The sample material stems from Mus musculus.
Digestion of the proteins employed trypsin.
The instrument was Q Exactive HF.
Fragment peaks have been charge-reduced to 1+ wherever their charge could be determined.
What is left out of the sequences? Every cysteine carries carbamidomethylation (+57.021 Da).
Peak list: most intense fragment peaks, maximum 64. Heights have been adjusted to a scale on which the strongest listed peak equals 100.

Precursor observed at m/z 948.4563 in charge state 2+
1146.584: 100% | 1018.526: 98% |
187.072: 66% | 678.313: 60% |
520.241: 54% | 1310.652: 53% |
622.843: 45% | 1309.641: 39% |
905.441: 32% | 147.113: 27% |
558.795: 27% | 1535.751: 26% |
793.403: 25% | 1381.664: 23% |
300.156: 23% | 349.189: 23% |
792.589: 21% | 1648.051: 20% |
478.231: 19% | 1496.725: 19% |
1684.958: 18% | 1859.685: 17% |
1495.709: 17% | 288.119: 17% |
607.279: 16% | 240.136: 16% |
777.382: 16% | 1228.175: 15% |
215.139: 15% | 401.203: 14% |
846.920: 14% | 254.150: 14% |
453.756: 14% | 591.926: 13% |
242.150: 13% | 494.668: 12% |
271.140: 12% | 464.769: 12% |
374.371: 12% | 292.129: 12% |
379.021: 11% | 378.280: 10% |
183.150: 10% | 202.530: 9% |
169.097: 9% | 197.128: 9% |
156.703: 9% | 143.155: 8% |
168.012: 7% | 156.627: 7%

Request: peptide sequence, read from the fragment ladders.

Precursor record: m/z 948.4563 | charge 2+ | neutral mass 1894.898 Da.

y ladder as read from the C-terminus, with water plus a proton (19.018) as the base:
y1 147.113: +128.095 = K
y3 349.189: +202.076 = possibly A + M, or D + S, or T + T (order not shown)
y4 478.231: +129.042 = E
y5 607.279: +129.048 = E
y6 678.313: +71.034 = A
y7 777.382: +99.069 = V
y8 905.441: +128.059 = Q
y9 1018.526: +113.085 = L/I
y10 1146.584: +128.058 = Q
y11 1309.641: +163.057 = Y
y? 1495.709: +186.068 = possibly W, or A + D, or E + G (order not shown)
From the last y ion to the whole peptide (MH+): 400.20 = unidentified residues

b-ion ladder, read starting at the N-terminus, from a single proton (1.007):
b? 187.072: +186.065 = possibly W, or A + D, or E + G (order not shown)
b? 300.156: +113.084 = L/I
b? 401.203: +101.047 = T

Partial sequence: <186.065>LT<186.068>YQLQVAEE<202.076>K. Each L may be isoleucine.

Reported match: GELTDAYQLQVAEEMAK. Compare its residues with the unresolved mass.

The gap of 186.065 is GE, calculated 186.064.
The gap of 186.068 is DA, calculated 186.064.
The gap of 202.076 is MA, calculated 202.078.
Peptide mass: 1894.898 Da (calculated).

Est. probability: 0.99
Annotated peaks: 147.113 (y1), 349.189 (y3), 478.231 (y4), 607.279 (y5), 678.313 (y6), 777.382 (y7), 905.441 (y8), 1018.526 (y9), 1146.584 (y10), 1309.641 (y11), 1495.709 (y13), 187.072 (b2), 300.156 (b3), 401.203 (b4), 197.128 (internal LT-H2O), 215.139 (internal LT), 242.150 (internal QL), 288.119 (internal TDA), 292.129 (internal YQ), 1310.652 (y11 13C)